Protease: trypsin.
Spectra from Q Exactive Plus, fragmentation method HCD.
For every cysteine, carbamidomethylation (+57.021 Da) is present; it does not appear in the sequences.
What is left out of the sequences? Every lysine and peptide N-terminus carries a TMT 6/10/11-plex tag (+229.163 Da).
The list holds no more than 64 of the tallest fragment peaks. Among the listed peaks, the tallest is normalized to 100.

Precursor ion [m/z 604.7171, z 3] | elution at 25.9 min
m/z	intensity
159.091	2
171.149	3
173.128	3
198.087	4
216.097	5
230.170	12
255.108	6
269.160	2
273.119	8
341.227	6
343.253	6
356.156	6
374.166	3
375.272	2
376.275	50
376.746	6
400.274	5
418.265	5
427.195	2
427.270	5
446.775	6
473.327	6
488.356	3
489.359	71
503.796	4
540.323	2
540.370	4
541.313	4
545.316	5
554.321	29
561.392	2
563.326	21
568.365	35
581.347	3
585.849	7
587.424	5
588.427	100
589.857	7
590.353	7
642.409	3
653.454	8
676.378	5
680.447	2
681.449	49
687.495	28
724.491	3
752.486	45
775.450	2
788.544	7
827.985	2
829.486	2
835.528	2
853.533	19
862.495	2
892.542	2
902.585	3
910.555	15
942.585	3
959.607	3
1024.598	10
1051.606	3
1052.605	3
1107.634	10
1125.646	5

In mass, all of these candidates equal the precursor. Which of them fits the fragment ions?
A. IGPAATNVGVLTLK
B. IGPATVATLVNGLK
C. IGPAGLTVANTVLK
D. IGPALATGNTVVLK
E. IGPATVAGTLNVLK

The answer is IGPALATGNTVVLK, option D. b and y ions matched in the spectrum: 5 for A, 5 for B, 6 for C, 16 for D and 6 for E.

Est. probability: 0.99
Fragment annotation:
198.087,int. NT-18
216.097,int. NT
230.170,tag ion
255.108,int. TGN-18
273.119,int. TGN
343.253,b1
374.166,int. TGNT
376.275,y1
400.274,b2
489.359,y2
540.370,a4
568.365,b4
588.427,y3
653.454,a5
681.449,b5
687.495,y4
724.491,a6
752.486,b6
788.544,y5
835.528,b7-18
853.533,b7
892.542,b8-18
902.585,y6
910.555,b8
942.585,y7-17
959.607,y7
1024.598,b9
1107.634,b10-18
1125.646,b10